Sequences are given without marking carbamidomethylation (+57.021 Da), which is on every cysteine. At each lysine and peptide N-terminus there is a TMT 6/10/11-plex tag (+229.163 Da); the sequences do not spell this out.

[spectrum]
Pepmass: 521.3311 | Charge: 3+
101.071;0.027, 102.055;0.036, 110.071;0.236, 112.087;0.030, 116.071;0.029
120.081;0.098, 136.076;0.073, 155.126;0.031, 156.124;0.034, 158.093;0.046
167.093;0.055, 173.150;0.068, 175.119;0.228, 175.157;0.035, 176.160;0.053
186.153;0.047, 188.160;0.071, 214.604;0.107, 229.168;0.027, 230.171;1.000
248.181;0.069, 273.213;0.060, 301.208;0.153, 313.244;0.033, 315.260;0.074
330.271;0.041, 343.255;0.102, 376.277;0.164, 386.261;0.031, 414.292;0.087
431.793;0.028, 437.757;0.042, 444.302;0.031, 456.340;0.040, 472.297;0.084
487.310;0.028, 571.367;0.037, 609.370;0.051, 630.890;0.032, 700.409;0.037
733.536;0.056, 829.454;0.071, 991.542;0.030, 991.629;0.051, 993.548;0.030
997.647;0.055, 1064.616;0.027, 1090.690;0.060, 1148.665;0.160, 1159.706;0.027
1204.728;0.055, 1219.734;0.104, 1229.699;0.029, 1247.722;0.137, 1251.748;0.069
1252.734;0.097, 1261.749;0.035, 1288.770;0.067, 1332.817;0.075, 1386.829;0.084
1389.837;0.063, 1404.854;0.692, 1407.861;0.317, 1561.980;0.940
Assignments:
mz,ion
102.055,immonium E
230.171,tag ion
315.260,a1
343.255,b1
376.277,y1
431.793,y3 2+
444.302,a2
472.297,b2
487.310,y4-H2O 2+
571.367,b3
700.409,b4
733.536,y2
829.454,b5
991.629,y4
1090.690,y5
1219.734,y6
1561.980,precursor
Best hit: LEVEEKK (probable)
Mods: only the fixed ones
Molecular formula: C62[13C]12H127N12[15N]3O20
Theoretical neutral mass: 1560.9695 Da
Share of listed intensity explained: 42%
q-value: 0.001
Protein match: Centrosomal protein of 131 kDa (CEP131, Q9UPN4)
Position in protein: 578-584
Protein's organism: Homo sapiens
Measured neutral mass: 1560.971 Da
Order not fixed by the main ion series: none

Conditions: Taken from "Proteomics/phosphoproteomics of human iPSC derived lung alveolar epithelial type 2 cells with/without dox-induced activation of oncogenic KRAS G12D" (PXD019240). Sampled organism(s): Homo sapiens. Recorded for this sample: strain: iPSC line with NKX2-1 GFP and SFTPC tdTomato reporters; material: iPSC-derived alveolar epithelial type 2 cells; genotype: doxycycline-inducible KRAS G12D in AAVS1; extract: whole proteome; tmt mix: doxycycline vs vehicle. The protein sample was treated with trypsin for digestion. Tandem mass spectra were obtained on Q Exactive HF-X. These are deconvoluted peaks, so an ion of higher charge, the precursor included, can appear at its 1+ m/z.